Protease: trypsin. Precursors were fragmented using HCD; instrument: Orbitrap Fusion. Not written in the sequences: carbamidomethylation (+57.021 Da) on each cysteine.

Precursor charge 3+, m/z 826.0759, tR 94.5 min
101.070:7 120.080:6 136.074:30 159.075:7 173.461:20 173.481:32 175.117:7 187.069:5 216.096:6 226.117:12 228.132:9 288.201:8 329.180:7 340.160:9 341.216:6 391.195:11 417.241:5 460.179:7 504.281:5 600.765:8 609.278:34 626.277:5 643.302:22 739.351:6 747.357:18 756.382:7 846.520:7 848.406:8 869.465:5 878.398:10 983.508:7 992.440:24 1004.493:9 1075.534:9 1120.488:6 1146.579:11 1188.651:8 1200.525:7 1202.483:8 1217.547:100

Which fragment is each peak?
175.12	y1 +R
288.20	y2 +L
417.24	y3 +E
747.36	y6 +SQD
878.40	y7 +M
992.44	y8 +N
1120.49	y9 +Q
1217.55	y10 +P
609.28	y10++
187.07	b2 +DA
643.30	b6
756.38	b7 +I
869.47	b8 +I
983.51	b9 +N
1146.58	b10 +Y
1200.53	y10-NH3
600.77	y10-NH3++
626.28	b6-NH3
739.35	b7-NH3
159.08	a2
216.10	int TN
226.12	int PQ
228.13	int NL
329.18	int TNL
340.16	int PQN
341.22	int NLI
391.20	int INY
504.28	int IINY
101.07	imm Q
136.07	imm Y

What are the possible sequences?
DAQTNLIINYLPQNMSQDELR
Certainty: 99%

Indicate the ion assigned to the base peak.
mz=1217.547; ion=y10; description=the last 10 residues (PQNMSQDELR), charge 1+

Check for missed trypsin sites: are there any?
It has none.

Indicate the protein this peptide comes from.
ELAV-like protein 1 (H4Q32_004280, A0ABQ8MXZ7), residues 304 to 324 (shared; other genes: 2).